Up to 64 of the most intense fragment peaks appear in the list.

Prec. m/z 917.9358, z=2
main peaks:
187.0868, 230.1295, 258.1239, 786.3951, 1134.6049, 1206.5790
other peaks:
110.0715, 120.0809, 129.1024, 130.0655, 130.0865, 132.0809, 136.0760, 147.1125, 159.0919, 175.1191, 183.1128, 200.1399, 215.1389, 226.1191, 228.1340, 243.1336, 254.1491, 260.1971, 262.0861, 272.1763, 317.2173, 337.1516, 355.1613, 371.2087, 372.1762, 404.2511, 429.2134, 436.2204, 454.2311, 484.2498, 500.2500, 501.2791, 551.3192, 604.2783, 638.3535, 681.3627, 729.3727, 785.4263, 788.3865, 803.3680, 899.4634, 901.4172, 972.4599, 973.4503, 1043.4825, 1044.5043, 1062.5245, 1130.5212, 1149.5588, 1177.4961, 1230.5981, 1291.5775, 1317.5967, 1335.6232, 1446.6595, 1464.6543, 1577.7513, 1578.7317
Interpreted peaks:
y1: 147.1125
y2: 260.1971
y3: 317.2173
y4: 404.2511
y5: 551.3192
y6: 638.3535
y7: 785.4263
y8: 899.4634
y9: 1062.5245
y10: 1149.5588
y11: 1206.5790
y12: 1335.6232
y13: 1464.6543
y14: 1577.7513
b2: 258.1239
b3: 371.2087
b4: 500.2500
y1-H2O: 129.1024
y1-NH3: 130.0865
y13-H2O: 1446.6595
a2: 230.1295
internal LE-CO: 215.1389
internal LE: 243.1336
internal LEE: 372.1762
internal WLE: 429.2134
F immonium: 120.0809
Y immonium: 136.0760
W immonium: 159.0919
Putative IDs:
- AWLEEGSYNFSFSGLK | secure, 99%
Mods: none; Precursor mass error: -0.2 ppm; Backbone bonds with an ion: 14 of 15; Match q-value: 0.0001; Protein: tRNA N6-adenosine threonylcarbamoyltransferase (tsaD, O05518); Position in protein: 204-219; Protein's organism: Bacillus subtilis; Residues the ladder does not order: A1-W2

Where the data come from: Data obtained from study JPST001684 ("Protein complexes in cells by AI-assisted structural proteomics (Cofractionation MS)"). Organism(s): Bacillus subtilis subsp. subtilis str. 168. Sample conditions: strain: 168. Enzymatic digestion was performed using trypsin. MS used: Q Exactive.